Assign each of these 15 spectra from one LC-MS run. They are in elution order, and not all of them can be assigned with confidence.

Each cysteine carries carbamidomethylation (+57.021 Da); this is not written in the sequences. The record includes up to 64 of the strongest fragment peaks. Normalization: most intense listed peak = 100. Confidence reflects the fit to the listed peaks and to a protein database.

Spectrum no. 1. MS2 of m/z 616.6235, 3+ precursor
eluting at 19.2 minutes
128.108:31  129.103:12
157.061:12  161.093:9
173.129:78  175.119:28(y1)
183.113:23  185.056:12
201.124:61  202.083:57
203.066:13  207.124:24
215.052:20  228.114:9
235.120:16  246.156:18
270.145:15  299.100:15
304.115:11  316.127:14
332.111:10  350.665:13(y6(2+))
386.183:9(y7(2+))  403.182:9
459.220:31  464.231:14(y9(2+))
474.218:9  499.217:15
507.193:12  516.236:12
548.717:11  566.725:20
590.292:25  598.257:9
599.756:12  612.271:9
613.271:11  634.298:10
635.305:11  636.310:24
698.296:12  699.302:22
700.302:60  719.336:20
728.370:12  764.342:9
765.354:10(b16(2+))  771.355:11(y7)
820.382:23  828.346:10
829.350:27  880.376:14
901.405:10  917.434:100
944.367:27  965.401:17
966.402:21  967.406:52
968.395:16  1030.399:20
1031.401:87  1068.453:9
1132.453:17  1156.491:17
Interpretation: GGAVHGGEQQGVAPM(ox)HGSR
Match confidence: fairly high, 90%
Error: -0.3 ppm
Intensity explained: 6%
From protein: Uncharacterized protein (Esi_0402_0017, D7G0H4)
Species: Ectocarpus siliculosus
Measured neutral mass: 1846.849 Da

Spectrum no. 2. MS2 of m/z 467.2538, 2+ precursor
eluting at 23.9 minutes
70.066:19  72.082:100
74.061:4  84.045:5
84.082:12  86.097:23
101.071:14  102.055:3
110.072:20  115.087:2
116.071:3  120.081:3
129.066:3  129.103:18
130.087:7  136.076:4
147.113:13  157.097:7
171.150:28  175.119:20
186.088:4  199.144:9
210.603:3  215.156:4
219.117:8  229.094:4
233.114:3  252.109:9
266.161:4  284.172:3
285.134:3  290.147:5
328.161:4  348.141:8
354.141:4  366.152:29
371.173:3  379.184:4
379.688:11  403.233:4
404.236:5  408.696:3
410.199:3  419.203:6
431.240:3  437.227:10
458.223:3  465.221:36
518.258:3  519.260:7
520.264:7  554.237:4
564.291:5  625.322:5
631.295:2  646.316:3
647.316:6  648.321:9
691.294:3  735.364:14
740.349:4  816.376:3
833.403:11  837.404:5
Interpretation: no peptide assigned
Measured neutral mass: 932.493 Da

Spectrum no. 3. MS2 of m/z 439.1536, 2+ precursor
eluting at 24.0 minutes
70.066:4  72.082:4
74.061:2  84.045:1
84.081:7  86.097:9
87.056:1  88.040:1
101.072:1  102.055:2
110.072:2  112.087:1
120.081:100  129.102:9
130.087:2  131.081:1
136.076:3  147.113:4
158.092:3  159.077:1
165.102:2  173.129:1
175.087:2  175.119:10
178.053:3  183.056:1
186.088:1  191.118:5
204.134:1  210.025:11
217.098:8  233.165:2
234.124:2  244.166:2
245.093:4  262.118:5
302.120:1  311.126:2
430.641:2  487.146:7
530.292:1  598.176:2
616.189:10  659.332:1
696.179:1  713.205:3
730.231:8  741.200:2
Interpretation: unknown
Measured neutral mass: 876.293 Da

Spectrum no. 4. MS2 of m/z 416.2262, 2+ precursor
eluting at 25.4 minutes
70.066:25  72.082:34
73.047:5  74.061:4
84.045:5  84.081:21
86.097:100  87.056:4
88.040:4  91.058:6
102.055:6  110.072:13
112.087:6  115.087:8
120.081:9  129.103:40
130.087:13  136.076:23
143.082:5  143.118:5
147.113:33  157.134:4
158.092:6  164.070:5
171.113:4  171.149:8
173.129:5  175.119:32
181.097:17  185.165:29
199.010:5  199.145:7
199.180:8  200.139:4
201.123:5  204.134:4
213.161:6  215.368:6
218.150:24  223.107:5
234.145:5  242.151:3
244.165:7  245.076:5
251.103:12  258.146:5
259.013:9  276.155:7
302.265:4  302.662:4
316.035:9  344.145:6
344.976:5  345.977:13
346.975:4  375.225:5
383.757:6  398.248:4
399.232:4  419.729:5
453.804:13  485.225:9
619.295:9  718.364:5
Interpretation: no reliable match
Measured neutral mass: 830.438 Da

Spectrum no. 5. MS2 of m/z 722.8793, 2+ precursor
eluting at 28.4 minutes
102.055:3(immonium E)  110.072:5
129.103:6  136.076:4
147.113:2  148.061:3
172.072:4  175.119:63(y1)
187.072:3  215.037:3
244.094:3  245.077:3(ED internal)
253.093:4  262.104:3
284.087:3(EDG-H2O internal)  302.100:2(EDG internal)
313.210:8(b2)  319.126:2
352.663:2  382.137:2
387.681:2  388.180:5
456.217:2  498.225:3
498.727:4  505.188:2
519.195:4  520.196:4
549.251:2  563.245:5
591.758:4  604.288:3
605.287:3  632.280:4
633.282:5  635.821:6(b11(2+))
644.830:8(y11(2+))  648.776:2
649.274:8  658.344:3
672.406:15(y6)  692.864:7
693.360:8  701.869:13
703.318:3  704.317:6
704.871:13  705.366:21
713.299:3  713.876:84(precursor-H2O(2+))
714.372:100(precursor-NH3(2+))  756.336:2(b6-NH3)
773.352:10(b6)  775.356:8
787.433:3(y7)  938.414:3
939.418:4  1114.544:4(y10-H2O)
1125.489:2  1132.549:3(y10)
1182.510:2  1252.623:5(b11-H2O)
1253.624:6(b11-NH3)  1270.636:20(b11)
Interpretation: RRESEDGLVLDR
Match confidence: medium, 65%
Measured neutral mass: 1443.744 Da

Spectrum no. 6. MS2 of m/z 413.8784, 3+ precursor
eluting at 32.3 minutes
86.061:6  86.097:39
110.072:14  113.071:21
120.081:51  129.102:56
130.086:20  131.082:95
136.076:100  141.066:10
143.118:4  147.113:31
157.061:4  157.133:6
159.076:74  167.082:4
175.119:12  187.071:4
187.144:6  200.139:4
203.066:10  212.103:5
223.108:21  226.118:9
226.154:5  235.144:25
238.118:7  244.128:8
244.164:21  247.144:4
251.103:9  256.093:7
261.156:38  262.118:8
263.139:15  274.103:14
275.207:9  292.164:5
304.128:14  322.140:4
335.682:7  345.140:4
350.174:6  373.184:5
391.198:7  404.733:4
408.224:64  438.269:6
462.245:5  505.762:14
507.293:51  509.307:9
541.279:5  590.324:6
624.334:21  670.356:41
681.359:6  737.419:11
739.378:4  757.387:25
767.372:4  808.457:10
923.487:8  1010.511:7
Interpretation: unidentified
Measured neutral mass: 1238.613 Da
Several fragments fit a peptide of similar m/z: ASYVFNK/2 at m/z 414.72, with y1 (147.113); b2 (159.076); y2 (261.156); b3 (322.140); y3 (408.224); y4 (507.293); y5 (670.356); y6 (757.387)

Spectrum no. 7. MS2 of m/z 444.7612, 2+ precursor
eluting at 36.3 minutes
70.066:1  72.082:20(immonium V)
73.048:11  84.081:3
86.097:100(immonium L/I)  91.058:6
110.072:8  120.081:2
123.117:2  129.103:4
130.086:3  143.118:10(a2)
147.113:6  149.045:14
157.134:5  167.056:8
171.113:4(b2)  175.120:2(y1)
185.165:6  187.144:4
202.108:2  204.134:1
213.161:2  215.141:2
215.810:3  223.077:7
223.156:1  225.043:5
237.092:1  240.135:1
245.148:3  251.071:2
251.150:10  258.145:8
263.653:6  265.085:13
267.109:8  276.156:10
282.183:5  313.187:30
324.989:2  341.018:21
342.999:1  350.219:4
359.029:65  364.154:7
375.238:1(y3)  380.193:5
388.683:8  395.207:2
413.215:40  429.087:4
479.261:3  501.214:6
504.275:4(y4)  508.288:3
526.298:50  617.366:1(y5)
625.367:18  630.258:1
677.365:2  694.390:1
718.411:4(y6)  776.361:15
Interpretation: AVTLETVR
Match confidence: low, 60%
Measured neutral mass: 887.508 Da

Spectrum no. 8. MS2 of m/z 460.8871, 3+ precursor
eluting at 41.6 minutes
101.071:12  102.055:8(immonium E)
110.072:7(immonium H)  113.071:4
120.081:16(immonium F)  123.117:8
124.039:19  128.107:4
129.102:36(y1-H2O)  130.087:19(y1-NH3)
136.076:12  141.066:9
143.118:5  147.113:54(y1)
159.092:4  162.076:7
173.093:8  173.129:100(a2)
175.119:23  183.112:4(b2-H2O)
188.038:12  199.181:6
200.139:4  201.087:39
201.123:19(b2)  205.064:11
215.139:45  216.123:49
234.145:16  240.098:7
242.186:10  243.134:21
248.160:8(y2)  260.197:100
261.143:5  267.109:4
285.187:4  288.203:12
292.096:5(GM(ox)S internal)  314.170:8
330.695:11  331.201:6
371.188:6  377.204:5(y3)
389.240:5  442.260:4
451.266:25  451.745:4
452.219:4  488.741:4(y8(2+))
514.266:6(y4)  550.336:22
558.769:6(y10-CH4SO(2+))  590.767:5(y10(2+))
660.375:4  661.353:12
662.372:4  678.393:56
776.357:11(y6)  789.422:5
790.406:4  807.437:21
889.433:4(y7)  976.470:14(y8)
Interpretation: SLGM(ox)SLDFHETK
Match confidence: high, 99%
Error: +0.3 ppm
Intensity explained: 33%
From protein: Small heat shock protein heat shock protein 20 (HSP20, D7FUU6)
Species: Ectocarpus siliculosus
Measured neutral mass: 1379.639 Da

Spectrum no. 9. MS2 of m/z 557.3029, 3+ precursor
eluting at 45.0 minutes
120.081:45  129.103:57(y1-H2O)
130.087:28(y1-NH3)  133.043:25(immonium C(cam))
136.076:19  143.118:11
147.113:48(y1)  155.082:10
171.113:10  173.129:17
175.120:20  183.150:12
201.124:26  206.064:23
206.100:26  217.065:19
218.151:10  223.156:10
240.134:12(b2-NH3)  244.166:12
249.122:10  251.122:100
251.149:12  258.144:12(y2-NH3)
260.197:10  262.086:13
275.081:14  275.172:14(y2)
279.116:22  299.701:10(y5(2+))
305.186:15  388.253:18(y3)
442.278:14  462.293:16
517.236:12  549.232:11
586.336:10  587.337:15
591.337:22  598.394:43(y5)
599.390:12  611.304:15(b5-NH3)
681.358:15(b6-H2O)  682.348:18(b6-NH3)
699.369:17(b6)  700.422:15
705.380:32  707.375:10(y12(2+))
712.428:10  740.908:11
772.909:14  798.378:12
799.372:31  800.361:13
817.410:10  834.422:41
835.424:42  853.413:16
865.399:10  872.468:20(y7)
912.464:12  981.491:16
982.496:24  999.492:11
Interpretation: QKELEAVCNPIIQK
Match confidence: high, 99%
Error: -0.0 ppm
Intensity explained: 29%
From protein: Molecular chaperones HSP70/HSC70, HSP70 superfamily (HSP, D8LI58)
Species: Ectocarpus siliculosus
Measured neutral mass: 1668.887 Da

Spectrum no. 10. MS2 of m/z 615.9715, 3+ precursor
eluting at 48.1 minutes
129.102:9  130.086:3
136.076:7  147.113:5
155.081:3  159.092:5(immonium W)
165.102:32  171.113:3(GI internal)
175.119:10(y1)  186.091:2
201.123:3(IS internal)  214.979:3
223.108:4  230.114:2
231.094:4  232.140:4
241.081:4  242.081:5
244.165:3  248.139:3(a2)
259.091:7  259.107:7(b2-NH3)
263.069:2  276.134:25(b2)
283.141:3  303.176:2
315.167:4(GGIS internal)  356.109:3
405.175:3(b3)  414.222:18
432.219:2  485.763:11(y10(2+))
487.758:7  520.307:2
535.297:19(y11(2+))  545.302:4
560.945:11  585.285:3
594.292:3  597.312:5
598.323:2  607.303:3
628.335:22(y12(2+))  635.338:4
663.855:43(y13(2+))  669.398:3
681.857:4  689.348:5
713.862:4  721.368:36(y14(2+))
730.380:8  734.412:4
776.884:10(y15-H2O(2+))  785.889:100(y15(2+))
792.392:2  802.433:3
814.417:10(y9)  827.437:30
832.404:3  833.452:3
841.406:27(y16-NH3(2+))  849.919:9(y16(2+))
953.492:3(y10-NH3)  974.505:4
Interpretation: FQEDAWVRPNGGGGISR
Match confidence: high, 99%
Error: +0.5 ppm
Intensity explained: 59%
From protein: coproporphyrinogen oxidase (CPX1, D7FL60)
Species: Ectocarpus siliculosus
Measured neutral mass: 1844.893 Da
Probably co-isolated: EEFPGQLEGAR/2 at m/z 616.80, with b2 (259.091); y3 (303.176); y4 (432.219); y5 (545.302); y7 (730.380); y8 (827.437); y9 (974.505)

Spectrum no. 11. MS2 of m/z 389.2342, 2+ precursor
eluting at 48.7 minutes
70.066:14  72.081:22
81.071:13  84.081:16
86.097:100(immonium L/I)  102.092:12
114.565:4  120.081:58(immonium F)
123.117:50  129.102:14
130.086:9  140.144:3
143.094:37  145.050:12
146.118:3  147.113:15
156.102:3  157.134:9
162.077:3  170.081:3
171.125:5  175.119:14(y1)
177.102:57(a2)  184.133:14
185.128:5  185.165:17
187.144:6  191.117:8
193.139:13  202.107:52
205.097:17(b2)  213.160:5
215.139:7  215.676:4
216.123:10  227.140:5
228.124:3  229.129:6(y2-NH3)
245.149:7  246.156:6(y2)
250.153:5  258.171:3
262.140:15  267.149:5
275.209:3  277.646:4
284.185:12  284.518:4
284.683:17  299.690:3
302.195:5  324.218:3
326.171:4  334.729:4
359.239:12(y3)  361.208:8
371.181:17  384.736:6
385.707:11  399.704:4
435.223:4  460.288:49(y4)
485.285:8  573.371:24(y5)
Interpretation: GFITIAR
Match confidence: fairly high, 85%
Error: -0.8 ppm
Intensity explained: 39%
From protein: Rab8A, RAB family GTPase (Rab8A, D7G0A4)
Species: Ectocarpus siliculosus
Measured neutral mass: 776.454 Da

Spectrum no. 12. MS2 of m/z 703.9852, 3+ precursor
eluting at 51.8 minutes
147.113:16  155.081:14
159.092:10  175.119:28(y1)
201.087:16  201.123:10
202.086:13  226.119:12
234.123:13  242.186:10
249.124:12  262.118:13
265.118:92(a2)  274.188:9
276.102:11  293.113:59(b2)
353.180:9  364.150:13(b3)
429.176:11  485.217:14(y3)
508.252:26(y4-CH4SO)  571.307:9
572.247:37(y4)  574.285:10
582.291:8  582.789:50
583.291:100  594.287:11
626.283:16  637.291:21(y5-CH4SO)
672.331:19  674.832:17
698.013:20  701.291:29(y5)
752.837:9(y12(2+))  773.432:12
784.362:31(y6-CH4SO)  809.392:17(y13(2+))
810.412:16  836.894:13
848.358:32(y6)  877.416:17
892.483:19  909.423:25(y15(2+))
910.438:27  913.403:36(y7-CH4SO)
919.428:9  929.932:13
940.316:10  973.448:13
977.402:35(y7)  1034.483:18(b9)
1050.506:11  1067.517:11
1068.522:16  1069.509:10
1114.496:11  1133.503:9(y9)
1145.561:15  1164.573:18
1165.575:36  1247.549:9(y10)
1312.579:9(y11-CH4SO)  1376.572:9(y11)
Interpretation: YEAELKENGVEFESYM(ox)R
Match confidence: high, 99%
Error: -1.1 ppm
Intensity explained: 44%
From protein: Mercuric reductase (Esi_0006_0185, D8LQL6)
Species: Ectocarpus siliculosus
Measured neutral mass: 2108.934 Da

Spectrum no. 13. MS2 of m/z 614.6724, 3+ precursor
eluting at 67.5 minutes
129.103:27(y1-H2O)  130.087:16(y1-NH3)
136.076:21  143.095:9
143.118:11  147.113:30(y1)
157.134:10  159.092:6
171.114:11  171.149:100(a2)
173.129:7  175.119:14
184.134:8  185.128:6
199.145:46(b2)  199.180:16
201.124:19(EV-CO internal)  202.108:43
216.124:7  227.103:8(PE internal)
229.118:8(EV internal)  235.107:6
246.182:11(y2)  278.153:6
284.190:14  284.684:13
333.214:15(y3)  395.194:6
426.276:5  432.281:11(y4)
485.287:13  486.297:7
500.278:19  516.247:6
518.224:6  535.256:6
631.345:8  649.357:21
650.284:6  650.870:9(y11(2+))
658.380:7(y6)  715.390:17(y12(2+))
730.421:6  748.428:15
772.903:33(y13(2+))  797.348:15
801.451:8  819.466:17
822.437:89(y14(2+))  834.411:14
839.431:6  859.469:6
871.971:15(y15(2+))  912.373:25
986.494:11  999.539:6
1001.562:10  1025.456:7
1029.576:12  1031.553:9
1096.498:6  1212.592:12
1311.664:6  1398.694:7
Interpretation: VVVDELRPEFPEVSVK
Match confidence: high, 99%
Error: +1.0 ppm
Intensity explained: 48%
From protein: Uncharacterized protein (Esi_0516_0014, D8LP00)
Species: Ectocarpus siliculosus
Measured neutral mass: 1840.995 Da

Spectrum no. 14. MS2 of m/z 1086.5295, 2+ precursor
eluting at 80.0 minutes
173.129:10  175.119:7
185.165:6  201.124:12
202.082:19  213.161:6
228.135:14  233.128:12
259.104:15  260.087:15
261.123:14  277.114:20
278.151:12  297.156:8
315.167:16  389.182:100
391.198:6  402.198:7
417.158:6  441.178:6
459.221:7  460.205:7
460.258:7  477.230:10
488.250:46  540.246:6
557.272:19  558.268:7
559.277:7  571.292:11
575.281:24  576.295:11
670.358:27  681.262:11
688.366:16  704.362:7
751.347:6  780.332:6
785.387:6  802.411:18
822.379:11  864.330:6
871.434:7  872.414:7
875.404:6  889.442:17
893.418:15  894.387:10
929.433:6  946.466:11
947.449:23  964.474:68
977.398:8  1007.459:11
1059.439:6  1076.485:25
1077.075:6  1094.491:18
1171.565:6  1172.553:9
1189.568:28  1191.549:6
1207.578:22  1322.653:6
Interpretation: unidentified
Measured neutral mass: 2171.044 Da

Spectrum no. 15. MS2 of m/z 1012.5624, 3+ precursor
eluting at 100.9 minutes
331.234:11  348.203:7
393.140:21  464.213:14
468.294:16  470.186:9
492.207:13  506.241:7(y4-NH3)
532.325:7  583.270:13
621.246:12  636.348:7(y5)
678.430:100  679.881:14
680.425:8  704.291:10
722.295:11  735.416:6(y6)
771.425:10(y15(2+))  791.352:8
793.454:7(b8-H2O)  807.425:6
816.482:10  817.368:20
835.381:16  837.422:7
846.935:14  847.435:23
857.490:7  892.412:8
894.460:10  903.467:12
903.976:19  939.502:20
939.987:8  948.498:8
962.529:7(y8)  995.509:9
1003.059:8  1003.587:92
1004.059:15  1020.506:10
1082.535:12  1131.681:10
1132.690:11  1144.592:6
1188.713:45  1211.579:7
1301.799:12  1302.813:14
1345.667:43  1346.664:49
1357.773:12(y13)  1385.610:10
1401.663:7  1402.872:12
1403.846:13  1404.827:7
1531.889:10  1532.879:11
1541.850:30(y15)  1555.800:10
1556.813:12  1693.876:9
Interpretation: TIAVLNAQGAIVNSAAPSPGGAINLVISNFR
Match confidence: low, 60%
Measured neutral mass: 3034.665 Da

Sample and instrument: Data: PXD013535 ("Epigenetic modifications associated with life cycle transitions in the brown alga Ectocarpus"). The analysed material came from Ectocarpus siliculosus. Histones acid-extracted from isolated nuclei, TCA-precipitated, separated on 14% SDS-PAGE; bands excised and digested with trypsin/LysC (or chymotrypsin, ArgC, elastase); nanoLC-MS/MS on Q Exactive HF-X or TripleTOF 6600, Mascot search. The sample: strain: Ec32; material: histones from isolated nuclei; extract: acid-extracted histones, SDS-PAGE gel band, protease digest. Protease used: trypsin. Fragment spectra were generated by HCD and measured on Q Exactive HF-X.